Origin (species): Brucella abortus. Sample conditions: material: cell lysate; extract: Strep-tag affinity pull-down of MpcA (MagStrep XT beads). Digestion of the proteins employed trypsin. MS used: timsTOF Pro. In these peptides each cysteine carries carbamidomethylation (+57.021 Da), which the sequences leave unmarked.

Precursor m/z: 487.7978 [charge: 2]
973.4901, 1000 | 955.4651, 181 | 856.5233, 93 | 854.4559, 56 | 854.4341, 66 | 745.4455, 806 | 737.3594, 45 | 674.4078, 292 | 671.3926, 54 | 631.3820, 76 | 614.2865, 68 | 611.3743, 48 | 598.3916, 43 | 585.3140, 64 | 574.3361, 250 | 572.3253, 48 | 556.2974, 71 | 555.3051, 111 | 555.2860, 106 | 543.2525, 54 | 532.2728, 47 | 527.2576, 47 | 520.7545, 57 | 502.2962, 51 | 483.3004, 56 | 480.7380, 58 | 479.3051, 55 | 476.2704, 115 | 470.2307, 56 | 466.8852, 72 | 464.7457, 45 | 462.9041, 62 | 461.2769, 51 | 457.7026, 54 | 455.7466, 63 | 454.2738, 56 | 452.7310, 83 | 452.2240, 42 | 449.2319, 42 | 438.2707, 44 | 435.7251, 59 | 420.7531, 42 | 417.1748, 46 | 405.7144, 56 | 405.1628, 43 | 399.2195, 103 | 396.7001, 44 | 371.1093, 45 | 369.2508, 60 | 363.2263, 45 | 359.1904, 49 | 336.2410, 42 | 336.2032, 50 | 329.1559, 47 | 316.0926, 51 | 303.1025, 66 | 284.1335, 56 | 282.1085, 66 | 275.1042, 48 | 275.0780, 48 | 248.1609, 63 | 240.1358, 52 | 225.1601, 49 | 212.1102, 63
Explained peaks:
745.4455 → y7
674.4078 → y6
476.2704 → y4
248.1609 → y2
369.2508 → int(AVVV)
359.1904 → y3-H2O
598.3916 → b6
Proposed peptides:
  TKAVVVETK - 99%
Theoretical neutral mass: 973.5808 Da; Precursor error: +0.3 ppm; Matched intensity: 24%; Cleavages seen: 5 of 8; Species: Brucella abortus; Neutral mass: 973.581 Da; Order taken from the database: T1-K2, T8-K9